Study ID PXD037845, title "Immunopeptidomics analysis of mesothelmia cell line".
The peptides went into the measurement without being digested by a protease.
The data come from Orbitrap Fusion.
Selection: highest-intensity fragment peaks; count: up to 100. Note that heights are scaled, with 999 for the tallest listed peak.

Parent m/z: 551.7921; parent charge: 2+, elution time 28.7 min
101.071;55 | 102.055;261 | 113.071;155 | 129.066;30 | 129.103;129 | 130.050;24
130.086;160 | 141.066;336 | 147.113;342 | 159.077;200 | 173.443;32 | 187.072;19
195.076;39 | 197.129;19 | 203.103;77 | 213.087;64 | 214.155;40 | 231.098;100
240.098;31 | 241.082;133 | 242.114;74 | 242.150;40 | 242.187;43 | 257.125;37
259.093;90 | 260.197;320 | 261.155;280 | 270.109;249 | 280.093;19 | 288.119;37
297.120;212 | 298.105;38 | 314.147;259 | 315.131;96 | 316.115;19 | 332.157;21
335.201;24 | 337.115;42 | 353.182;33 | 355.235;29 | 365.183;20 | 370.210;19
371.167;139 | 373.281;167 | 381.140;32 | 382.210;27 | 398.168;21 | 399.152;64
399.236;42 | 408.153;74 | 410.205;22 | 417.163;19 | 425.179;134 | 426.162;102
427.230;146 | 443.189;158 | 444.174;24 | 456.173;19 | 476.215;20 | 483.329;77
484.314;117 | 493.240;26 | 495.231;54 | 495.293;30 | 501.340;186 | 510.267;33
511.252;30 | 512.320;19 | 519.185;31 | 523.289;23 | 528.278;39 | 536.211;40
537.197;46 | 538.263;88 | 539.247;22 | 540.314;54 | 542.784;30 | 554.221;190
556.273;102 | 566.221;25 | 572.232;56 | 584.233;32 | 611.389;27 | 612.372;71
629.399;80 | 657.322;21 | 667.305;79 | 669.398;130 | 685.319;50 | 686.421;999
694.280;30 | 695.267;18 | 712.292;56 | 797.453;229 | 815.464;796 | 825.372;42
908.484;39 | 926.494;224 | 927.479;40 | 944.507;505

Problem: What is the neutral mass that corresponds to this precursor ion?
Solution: 1101.570 Da. Working: subtract the proton mass 1.00728 from the m/z, then multiply by 2.

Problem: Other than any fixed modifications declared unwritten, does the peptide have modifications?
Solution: No, none to report.

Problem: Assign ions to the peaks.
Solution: 147.113 y1, 260.197 y2, 373.281 y3, 501.340 y4, 629.399 y5, 686.421 y6, 815.464 y7, 944.507 y8, 159.077 b2, 288.119 b3, 417.163 b4, 129.103 y1-H2O, 130.086 y1-NH3, 242.187 y2-H2O, 483.329 y4-H2O, 484.314 y4-NH3, 612.372 y5-NH3, 669.398 y6-NH3, 335.201 y6-NH3++, 797.453 y7-H2O, 926.494 y8-H2O, 927.479 y8-NH3, 141.066 b2-H2O, 270.109 b3-H2O, 399.152 b4-H2O, 456.173 b5-H2O, 584.233 b6-H2O, 712.292 b7-H2O, 825.372 b8-H2O, 542.784 p-H2O++, 187.072 EG internal, 203.103 TE-CO internal, 213.087 TE-H2O internal, 214.155 QI-CO internal, 231.098 TE internal, 241.082 EE-H2O internal, 242.150 QI internal, 257.125 QQ internal, 259.093 EE internal, 297.120 EGQ-H2O internal, 298.105 EEG-H2O internal, 314.147 GQQ internal, 315.131 EGQ internal, 316.115 EEG internal, 355.235 QIL internal, 370.210 QQI internal, 427.230 GQQI internal, 443.189 EGQQ internal, 444.174 EEGQ internal, 101.071 immonium Q, 102.055 immonium E

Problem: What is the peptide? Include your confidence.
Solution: GTEEGQQILK (0.99)

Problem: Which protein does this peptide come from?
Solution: Nuclear mitotic apparatus protein 1 (NUMA1, Q14980), residues 45 to 54.